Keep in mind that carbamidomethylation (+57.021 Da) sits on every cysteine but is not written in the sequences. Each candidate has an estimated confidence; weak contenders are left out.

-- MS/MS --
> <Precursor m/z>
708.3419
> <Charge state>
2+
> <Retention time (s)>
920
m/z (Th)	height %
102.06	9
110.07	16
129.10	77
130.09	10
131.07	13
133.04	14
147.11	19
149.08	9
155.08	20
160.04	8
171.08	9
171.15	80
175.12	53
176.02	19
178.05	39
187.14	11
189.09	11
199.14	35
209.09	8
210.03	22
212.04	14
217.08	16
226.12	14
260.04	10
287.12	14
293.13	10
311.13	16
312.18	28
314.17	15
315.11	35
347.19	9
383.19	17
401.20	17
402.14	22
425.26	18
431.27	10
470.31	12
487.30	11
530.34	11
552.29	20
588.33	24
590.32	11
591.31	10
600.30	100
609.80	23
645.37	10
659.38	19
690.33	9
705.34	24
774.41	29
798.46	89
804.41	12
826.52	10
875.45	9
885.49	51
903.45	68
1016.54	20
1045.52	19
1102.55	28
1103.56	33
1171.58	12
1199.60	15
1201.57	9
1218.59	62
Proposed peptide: TDPGCSPIYIHR (99%)
PTMs: only the fixed ones; Calculated mass: 1414.6663 Da; Error: +2.1 ppm; Bond coverage: 9 of 11; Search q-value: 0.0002
Matched peaks:
  110.07 Imm-H
  133.04 Imm-C(cam)
  175.12 y1
  189.09 a2
  217.08 b2
  312.18 y2
  315.11 internal-PGC
  402.14 internal-PGCS
  425.26 y3
  588.33 y4
  600.30 y10(2+)
  798.46 y6
  885.49 y7
  1045.52 y8
  1102.55 y9
  1103.56 y9+i
  1199.60 y10
Probably mixed in: VVDSIEDEVQKR [z=2] - b2 199.14, b3 314.17, b4 401.20, y3 431.27, y4 530.34, y5 659.38, y6 774.41, y7 903.45, y8 1016.54, y10 1218.59

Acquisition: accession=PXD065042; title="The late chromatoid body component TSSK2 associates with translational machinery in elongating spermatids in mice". In terms of species, the sample is from Mus musculus. Sample conditions: strain: C57BL/6; material: testis lysate; treatment: anti-TSSK2 immunoprecipitation; extract: co-immunoprecipitation on Protein G beads. Digestion protease: trypsin. Acquired on Q Exactive HF with HCD.